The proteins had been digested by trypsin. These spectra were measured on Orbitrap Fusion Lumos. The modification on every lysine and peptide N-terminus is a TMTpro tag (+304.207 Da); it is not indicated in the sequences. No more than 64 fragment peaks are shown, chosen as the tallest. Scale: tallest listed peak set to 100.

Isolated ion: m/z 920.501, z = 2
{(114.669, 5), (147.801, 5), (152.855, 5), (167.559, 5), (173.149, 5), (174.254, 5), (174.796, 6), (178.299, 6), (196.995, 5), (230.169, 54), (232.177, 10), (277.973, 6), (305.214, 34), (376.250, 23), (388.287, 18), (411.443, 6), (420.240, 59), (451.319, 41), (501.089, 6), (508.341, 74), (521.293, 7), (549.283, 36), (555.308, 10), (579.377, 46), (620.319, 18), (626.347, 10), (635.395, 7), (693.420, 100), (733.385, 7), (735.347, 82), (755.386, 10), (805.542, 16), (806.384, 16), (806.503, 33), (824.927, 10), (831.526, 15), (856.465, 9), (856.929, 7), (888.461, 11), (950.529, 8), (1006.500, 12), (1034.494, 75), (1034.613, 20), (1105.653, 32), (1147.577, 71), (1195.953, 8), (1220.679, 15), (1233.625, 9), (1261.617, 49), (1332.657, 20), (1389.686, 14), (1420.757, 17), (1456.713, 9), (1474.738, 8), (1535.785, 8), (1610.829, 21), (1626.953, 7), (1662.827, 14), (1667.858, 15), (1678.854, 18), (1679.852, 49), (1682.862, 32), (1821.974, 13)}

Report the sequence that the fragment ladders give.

Precursor record: m/z 920.501 | charge 2+ | neutral mass 1838.987 Da.

We read the y series from the C-terminus, starting from water plus a proton (19.018):
y1 451.319: +432.301 = K(+304.21)
y2 508.341: +57.022 = G
y3 579.377: +71.036 = A
y4 693.420: +114.043 = N
y5 806.503: +113.083 = L/I
y7 1034.613: +228.110 = a gap that fits D + L/I, or E + V, or M + P (order open)
y8 1105.653: +71.040 = A
y9 1220.679: +115.026 = D
y11 1420.757: +200.078 = a gap that fits A + E, or C + P (order open)
Taking the last y ion from MH+ leaves 419.24 = D with the terminal +304.21

Reading the b ions from the N-terminus, with a proton (1.007) as the start:
b1 420.240: +419.233 = D with the terminal +304.21
b2 549.283: +129.043 = E
b3 620.319: +71.036 = A
b4 735.347: +115.028 = D
b5 806.384: +71.037 = A
b7 1034.494: +228.110 = a gap that fits D + L/I, or E + V, or M + P (order open)
b8 1147.577: +113.083 = L/I
b9 1261.617: +114.040 = N
b10 1332.657: +71.040 = A
b11 1389.686: +57.029 = G
MH+ less water exceeds the last b ion by 432.30, corresponding to K(+304.21)

That gives DEADA[228.110]LNAGK; these steps do not settle the rest. Any L could be I.

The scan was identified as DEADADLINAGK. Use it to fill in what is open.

DL weighs 228.111, for the gap of 228.110.
Total: 1838.987 Da calculated, 1838.987 Da from the precursor.

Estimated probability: 0.99
Annotation: intact tag 305.214, b1 420.240, y1 451.319, y2 508.341, a2 521.293, b2 549.283, y3 579.377, b3 620.319, y4 693.420, b4 735.347, b5 806.384, y5 806.503, a7 1006.500, b7 1034.494, y7 1034.613, y8 1105.653, b8 1147.577, y9 1220.679, a9 1233.625, b9 1261.617, b10 1332.657, b11 1389.686, y11 1420.757